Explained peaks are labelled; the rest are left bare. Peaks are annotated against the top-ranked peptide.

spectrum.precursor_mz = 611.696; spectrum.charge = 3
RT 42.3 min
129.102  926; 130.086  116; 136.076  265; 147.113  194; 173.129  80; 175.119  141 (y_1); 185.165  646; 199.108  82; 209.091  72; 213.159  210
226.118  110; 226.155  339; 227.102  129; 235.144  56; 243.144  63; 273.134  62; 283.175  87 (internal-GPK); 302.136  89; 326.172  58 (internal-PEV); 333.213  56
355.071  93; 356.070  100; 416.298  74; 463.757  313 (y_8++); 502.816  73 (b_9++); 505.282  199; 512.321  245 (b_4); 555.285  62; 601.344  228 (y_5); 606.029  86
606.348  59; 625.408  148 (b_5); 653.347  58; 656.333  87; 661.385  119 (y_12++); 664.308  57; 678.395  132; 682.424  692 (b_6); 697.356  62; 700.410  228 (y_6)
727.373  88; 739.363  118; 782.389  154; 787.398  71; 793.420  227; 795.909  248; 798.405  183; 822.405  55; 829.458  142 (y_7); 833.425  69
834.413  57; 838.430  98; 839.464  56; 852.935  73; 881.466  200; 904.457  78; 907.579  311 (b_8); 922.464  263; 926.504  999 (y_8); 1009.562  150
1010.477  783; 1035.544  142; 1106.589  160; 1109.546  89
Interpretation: RLLELGPKPEVAQQVR
Match confidence: 99%
Monoisotopic mass: 1832.0632 Da | Intensity explained: 32% | Bond coverage: 8 of 15
Probable second peptide in the scan: KNPTNTAALEDFDRIK (3+), giving 147.113 -> y_1, 243.144 -> b_2, 416.298 -> y_3, 555.285 -> b_5, 656.333 -> b_6, 678.395 -> y_5, 727.373 -> b_7, 793.420 -> y_6, 922.464 -> y_7, 1035.544 -> y_8, 1106.589 -> y_9

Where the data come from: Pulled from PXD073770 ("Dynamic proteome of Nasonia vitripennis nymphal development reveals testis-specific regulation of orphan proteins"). The sample analysed here came from Nasonia vitripennis. Cleavage enzyme: trypsin. Measured on Q Exactive HF.